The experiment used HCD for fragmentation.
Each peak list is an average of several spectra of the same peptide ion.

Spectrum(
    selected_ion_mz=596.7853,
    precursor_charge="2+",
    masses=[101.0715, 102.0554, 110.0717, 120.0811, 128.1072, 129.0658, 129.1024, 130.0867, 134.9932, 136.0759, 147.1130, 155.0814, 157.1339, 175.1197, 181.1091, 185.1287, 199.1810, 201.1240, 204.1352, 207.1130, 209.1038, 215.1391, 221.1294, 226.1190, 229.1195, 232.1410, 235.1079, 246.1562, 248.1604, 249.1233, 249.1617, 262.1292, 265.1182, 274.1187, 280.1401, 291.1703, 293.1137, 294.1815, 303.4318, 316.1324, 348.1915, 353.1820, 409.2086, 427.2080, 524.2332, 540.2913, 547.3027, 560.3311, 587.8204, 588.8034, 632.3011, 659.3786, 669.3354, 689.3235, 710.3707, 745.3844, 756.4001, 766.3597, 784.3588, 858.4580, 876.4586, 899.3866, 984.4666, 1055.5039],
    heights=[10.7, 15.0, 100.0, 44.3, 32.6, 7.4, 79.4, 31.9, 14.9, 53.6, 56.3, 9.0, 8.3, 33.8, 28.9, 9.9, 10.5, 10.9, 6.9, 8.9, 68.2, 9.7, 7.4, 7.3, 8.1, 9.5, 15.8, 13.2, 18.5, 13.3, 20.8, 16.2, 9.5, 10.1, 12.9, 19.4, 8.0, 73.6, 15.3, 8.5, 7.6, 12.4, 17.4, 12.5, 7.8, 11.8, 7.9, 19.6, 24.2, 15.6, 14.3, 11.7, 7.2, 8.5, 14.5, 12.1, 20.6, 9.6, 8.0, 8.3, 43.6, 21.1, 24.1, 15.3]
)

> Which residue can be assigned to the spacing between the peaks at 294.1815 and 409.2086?
The observed gap, 115.0271, agrees with the residue mass of asparagine (N) with deamidation, 115.0269.

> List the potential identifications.
HAAFLEDN[+0.9840]FK [near certain, 99%]

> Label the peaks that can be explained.
147.1130 y1
294.1815 y2
409.2086 y3
524.2332 y4
766.3597 y6
984.4666 y8
1055.5039 y9
209.1038 b2
280.1401 b3
427.2080 b4
540.2913 b5
669.3354 b6
784.3588 b7
899.3866 b8
129.1024 y1-H2O
130.0867 y1-NH3
262.1292 b3-H2O
181.1091 a2
102.0554 Imm-E
110.0717 Imm-H
120.0811 Imm-F

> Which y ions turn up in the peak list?
y1, y2, y3, y4, y6, y8 and y9.

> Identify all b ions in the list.
b2, b3, b4, b5, b6, b7 and b8.

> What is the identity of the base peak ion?
The peak at m/z 110.0717 is the ion Imm-H, which here means the immonium ion of histidine.